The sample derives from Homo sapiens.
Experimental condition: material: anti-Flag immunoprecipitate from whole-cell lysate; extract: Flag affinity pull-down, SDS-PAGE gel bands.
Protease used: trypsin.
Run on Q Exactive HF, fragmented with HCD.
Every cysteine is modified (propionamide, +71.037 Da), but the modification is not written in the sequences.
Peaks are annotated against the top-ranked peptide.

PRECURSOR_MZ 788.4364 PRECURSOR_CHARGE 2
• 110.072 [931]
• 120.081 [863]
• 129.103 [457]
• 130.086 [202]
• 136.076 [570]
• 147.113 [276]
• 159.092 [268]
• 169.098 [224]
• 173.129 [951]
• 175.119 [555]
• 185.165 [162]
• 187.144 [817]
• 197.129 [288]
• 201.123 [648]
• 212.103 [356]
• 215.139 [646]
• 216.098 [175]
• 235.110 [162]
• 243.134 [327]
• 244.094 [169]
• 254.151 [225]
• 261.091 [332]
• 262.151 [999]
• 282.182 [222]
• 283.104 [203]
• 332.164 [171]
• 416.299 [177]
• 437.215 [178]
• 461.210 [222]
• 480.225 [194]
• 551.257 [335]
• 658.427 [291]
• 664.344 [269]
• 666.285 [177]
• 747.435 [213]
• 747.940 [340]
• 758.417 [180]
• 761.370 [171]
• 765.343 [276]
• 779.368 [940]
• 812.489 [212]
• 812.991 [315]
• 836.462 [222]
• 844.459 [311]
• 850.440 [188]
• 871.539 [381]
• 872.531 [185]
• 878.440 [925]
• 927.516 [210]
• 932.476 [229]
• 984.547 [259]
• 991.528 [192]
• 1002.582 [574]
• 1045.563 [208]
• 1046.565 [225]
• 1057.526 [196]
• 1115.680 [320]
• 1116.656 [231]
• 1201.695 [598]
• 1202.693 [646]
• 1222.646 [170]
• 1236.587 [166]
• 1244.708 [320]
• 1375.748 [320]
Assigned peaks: {"129.103": "y1-H2O", "130.086": "y1-NH3", "147.113": "y1", "173.129": "a2", "201.123": "b2", "332.164": "b3", "416.299": "y3", "461.210": "b4", "658.427": "y5", "871.539": "y7", "1002.582": "y8", "1244.708": "y10", "1375.748": "y11"}
Top candidate: SIMELMNVLELRK
ID confidence: confident
Modifications: none
Calculated mass: 1574.8524 Da
Bonds covered: 8 of 12
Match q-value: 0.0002
Taxon: Homo sapiens
Order not fixed by the main ion series: S1-I2, N7-V8, L9-E10, L11-R12